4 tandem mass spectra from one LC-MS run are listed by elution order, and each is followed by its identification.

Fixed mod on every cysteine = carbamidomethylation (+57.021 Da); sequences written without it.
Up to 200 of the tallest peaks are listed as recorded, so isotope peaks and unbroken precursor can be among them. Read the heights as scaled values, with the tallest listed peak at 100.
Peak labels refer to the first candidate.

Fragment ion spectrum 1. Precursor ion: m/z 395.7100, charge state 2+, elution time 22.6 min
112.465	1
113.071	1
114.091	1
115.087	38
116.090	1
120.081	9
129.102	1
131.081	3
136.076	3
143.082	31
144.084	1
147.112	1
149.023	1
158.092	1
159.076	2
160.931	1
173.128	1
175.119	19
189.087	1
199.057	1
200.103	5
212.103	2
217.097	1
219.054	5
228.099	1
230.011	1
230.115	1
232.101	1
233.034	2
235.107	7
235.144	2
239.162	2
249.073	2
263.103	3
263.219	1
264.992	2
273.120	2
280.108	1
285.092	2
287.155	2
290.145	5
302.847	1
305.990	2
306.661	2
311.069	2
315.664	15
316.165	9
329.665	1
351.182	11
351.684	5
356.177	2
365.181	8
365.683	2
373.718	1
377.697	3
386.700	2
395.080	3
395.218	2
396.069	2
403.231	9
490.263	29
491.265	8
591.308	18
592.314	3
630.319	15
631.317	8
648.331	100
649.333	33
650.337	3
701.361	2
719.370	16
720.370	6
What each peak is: y(6)+ = 648.331; a(2)+ = 115.087; y(6)+ iso1 = 649.333; b(2)+ = 143.082; y(4)+ = 490.263; y(1)+ = 175.119; y(5)+ = 591.308; y(7)+ = 719.370; y(6)-H2O+ = 630.319; y(6)-H2O++ = 315.664; y(7)-H2O++ = 351.182; y(3)+ = 403.231; y(6)-H2O++ iso1 = 316.165; y(4)+ iso1 = 491.265; y(6)-H2O+ iso1 = 631.317; y(7)+ iso1 = 720.370; y(7)-H2O++ iso1 = 351.684; b(3)+ = 200.103; y(2)+ = 290.145; y(6)+ iso2 = 650.337; y(5)+ iso1 = 592.314; int GT-CO = 131.081; y(5)-H2O++ = 287.155; precursor-H2O++ = 386.700; int GT = 159.076; int AGT-H2O = 212.103; y(7)-H2O+ = 701.361; y(2)-NH3+ = 273.120; int AGT = 230.115; a(2)+ iso1 = 116.090; y(1)-NH3+ = 158.092; int TS = 189.087; b(2)+ iso1 = 144.084
Putative IDs:
  AAGTSLDR (high, 90%)

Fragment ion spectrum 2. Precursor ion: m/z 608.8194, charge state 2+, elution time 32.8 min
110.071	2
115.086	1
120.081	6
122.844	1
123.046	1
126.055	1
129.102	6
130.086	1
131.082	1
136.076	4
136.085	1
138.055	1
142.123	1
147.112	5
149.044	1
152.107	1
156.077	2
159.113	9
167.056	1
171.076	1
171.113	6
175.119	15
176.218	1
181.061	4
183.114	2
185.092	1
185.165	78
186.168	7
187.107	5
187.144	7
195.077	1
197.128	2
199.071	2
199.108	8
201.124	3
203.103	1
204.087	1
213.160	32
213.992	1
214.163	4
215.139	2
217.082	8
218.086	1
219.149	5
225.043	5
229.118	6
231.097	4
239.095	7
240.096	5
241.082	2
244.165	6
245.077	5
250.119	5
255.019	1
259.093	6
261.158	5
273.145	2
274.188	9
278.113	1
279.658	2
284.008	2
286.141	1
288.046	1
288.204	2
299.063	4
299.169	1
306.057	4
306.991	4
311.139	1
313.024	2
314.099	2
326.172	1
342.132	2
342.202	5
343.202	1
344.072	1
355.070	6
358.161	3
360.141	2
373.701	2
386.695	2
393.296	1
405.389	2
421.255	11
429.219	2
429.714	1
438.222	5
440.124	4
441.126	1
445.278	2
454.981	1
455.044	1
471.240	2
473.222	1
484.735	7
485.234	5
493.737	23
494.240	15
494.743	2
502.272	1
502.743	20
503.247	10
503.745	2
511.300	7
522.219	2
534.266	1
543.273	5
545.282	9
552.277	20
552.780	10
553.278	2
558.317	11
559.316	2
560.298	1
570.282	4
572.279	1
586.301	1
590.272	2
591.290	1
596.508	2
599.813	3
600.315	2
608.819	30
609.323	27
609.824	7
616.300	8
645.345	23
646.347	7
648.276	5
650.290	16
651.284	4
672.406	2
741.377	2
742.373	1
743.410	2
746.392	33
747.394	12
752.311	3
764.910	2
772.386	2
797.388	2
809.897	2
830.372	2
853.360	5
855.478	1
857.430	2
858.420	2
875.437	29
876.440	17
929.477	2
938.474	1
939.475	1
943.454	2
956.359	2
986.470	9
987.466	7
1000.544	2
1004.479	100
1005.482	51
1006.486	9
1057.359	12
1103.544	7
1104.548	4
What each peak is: y(8)+ = 1004.479; a(2)+ = 185.165; y(8)+ iso1 = 1005.482; y(6)+ = 746.392; b(2)+ = 213.160; precursor++ = 608.819; y(7)+ = 875.437; precursor++ iso1 = 609.323; y(8)-H2O++ = 493.737; y(5)+ = 645.345; y(9)++ = 552.277; y(8)++ = 502.743; y(7)+ iso1 = 876.440; y(1)+ = 175.119; y(8)-H2O++ iso1 = 494.240; y(6)+ iso1 = 747.394; y(3)+ = 421.255; y(4)+ = 558.317; y(9)++ iso1 = 552.780; y(8)++ iso1 = 503.247; y(2)+ = 274.188; y(8)+ iso2 = 1006.486; y(8)-H2O+ = 986.470; y(8)-H2O+ iso1 = 987.466; a(2)+ iso1 = 186.168; y(5)+ iso1 = 646.347; y(9)+ = 1103.544; precursor++ iso2 = 609.824; int EE = 259.093; int VE = 229.118; Imm-F = 120.081; b(3)+ = 342.202; y(9)-H2O++ = 543.273; y(7)++ = 438.222; y(9)+ iso1 = 1104.548; int ET = 231.097; b(2)+ iso1 = 214.163; int VE-CO = 201.124; int VEE = 358.161; precursor-H2O++ = 599.813; y(8)++ iso2 = 503.745; Imm-H = 110.071; y(9)++ iso2 = 553.278; y(6)++ = 373.701; y(7)-H2O++ = 429.219; int EET-H2O = 342.132; y(4)+ iso1 = 559.316; y(7)-H2O+ = 857.430; int EET = 360.141; y(8)-H2O++ iso2 = 494.743; b(4)+ = 471.240; precursor-H2O++ iso1 = 600.315; b(8)+ = 943.454; int EE-H2O = 241.082; b(3)+ iso1 = 343.202; int ET-CO = 203.103
Putative IDs:
  LVEETSHFVR (very high, 99%)

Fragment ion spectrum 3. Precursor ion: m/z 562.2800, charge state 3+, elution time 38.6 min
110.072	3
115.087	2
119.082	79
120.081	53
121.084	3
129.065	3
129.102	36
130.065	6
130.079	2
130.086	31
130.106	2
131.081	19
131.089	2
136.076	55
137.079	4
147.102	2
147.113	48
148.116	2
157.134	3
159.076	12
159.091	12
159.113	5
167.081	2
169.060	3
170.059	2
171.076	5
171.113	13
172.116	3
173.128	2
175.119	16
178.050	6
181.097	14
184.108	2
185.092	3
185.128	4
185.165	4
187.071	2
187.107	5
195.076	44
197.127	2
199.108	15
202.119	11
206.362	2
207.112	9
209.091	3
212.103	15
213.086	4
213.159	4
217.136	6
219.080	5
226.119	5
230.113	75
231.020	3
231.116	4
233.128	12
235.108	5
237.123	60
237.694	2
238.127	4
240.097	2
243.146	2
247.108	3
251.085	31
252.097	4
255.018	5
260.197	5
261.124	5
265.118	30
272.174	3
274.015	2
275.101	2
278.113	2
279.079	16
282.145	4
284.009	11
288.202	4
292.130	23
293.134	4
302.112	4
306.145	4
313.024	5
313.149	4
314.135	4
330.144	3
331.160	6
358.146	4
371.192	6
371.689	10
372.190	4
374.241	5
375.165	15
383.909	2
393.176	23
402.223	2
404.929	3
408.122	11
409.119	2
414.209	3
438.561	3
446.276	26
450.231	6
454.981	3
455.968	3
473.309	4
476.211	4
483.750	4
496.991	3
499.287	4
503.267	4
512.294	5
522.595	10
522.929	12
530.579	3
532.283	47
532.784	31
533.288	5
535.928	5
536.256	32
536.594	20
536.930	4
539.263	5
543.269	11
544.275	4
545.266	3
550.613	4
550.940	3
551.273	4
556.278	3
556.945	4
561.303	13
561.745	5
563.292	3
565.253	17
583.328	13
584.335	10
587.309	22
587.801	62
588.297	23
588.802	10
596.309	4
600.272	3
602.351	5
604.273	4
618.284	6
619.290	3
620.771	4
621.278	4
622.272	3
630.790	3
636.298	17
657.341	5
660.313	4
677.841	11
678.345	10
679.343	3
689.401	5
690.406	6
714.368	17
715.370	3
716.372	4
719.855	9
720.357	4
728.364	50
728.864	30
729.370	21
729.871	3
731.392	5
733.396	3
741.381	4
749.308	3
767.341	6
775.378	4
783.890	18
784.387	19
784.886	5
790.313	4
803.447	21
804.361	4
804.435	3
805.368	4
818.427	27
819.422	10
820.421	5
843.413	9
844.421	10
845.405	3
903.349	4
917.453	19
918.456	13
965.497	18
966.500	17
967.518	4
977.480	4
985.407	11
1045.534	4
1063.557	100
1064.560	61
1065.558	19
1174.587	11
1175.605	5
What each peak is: y(8)+ = 1063.557; b(2)+ = 230.113; y(9)-NH3++ = 587.801; y(8)+ iso1 = 1064.560; Imm-Y = 136.076; y(11)++ = 728.364; y(1)+ = 147.113; y(8)++ = 532.283; y(1)-H2O+ = 129.102; y(8)++ iso1 = 532.784; y(1)-NH3+ = 130.086; y(11)++ iso1 = 728.864; y(3)+ = 446.276; y(9)-NH3++ iso1 = 588.297; int QTY = 393.176; y(9)-H2O++ = 587.309; y(11)++ iso2 = 729.370; y(6)+ = 803.447; y(12)-NH3++ iso1 = 784.387; y(8)+ iso2 = 1065.558; y(12)-NH3++ = 783.890; int PYN = 375.165; b(2)-H2O+ = 212.103; Imm-W = 159.091; a(2)+ = 202.119; y(10)++ = 677.841; y(9)-NH3+ = 1174.587; y(9)-NH3++ iso2 = 588.802; y(10)++ iso1 = 678.345; y(11)-NH3++ = 719.855; int PYNKD = 618.284; b(3)+ = 331.160; y(12)-NH3++ iso2 = 784.886; y(8)++ iso2 = 533.288; y(5)+ = 689.401; y(2)+ = 260.197; b(2)+ iso1 = 231.116; b(5)-H2O+ = 604.273; b(4)-H2O+ = 476.211; b(3)-NH3+ = 314.135; Imm-Y iso1 = 137.079; b(3)-H2O+ = 313.149; y(9)++ = 596.309; b(2)-NH3+ = 213.086; y(7)++ = 483.750; y(11)-NH3++ iso1 = 720.357; y(11)++ iso3 = 729.871; precursor-H2O+++ = 556.278; int PYNKD iso1 = 619.290; y(6)++ = 402.223; y(1)-NH3+ iso1 = 131.089; y(1)+ iso1 = 148.116
Putative IDs:
  TQTYQPYNKDWIK (very high, 99%)

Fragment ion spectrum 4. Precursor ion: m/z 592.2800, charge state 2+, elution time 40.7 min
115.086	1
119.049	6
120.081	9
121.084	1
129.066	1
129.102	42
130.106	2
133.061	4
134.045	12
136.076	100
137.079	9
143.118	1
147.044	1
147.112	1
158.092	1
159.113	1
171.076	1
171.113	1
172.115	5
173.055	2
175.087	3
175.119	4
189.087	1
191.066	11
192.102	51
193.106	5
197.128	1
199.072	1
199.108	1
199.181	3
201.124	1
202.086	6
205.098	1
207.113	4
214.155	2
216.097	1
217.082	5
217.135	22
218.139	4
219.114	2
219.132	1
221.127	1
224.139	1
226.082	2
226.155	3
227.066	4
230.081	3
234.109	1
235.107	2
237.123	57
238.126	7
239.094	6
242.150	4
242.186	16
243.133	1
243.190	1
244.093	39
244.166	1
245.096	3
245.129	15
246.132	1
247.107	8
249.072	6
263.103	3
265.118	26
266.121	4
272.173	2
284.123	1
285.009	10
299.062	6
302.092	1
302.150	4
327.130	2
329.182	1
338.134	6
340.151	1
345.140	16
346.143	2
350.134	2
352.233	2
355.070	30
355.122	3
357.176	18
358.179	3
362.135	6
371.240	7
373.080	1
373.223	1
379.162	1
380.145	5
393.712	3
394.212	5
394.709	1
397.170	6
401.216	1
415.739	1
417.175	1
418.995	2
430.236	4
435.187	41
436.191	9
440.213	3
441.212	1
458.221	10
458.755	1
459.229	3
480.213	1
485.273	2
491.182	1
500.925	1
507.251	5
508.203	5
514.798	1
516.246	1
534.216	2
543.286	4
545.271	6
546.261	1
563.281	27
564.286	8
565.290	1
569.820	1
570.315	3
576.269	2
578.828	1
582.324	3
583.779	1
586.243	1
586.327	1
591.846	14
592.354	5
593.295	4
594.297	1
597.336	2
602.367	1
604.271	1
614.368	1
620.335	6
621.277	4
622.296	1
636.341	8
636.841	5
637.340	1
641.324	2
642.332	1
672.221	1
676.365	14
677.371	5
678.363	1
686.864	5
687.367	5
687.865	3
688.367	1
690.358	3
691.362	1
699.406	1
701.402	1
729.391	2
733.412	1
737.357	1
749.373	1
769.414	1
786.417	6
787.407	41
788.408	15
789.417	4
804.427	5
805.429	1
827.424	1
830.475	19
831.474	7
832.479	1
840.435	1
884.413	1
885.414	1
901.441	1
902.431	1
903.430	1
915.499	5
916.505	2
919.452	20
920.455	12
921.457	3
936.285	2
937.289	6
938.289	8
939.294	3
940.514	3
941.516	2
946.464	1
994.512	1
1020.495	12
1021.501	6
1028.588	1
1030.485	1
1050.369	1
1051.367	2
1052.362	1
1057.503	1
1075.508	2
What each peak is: Imm-Y = 136.076; a(2)+ = 237.123; y(4)+ = 435.187; int DQ = 244.093; y(5)+ = 563.281; b(2)+ = 265.118; int PF-CO = 217.135; y(8)+ = 919.452; int DQL = 357.176; int LK = 242.186; int TDQ = 345.140; int PF = 245.129; y(6)+ = 676.365; y(8)+ iso1 = 920.455; y(1)+ = 134.045; y(9)+ = 1020.495; y(2)+ = 191.066; int TDQL = 458.221; Imm-F = 120.081; y(4)+ iso1 = 436.191; Imm-Y iso1 = 137.079; b(2)-H2O+ = 247.107; y(5)+ iso1 = 564.286; a(2)+ iso1 = 238.126; y(5)-H2O+ = 545.271; y(3)+ = 338.134; y(7)-H2O+ = 786.417; y(9)+ iso1 = 1021.501; b(3)-H2O+ = 362.135; y(6)+ iso1 = 677.371; int TD = 217.082; b(4)+ = 508.203; y(7)+ = 804.427; b(3)+ = 380.145; int QL = 242.150; int PFG = 302.150; b(2)+ iso1 = 266.121; int PF-CO iso1 = 218.139; y(7)-H2O++ = 393.712; int DQL iso1 = 358.179; int DQ iso1 = 245.096; int TDQL iso1 = 459.229; y(8)+ iso2 = 921.457; int KP = 226.155; int DQLK = 485.273; int TDQ iso1 = 346.143; int TDQ-H2O = 327.130; int QL-CO = 214.155; y(2)-H2O+ = 173.055; int TD-CO = 189.087; int KPF = 373.223; int PF iso1 = 246.132; y(8)-NH3+ = 902.431; y(8)-H2O+ = 901.441; int FG = 205.098; y(5)-NH3+ = 546.261; y(7)+ iso1 = 805.429; y(4)-H2O+ = 417.175; int LK iso1 = 243.190; y(5)+ iso2 = 565.290; int DQ-CO = 216.097; int TD-H2O = 199.072; b(4)-NH3+ = 491.182; Imm-F iso1 = 121.084; y(8)-NH3+ iso1 = 903.430
Putative IDs:
  YTDQLKPFGD (high, 90%)

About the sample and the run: The sample derives from Homo sapiens. Fragmentation type: HCD.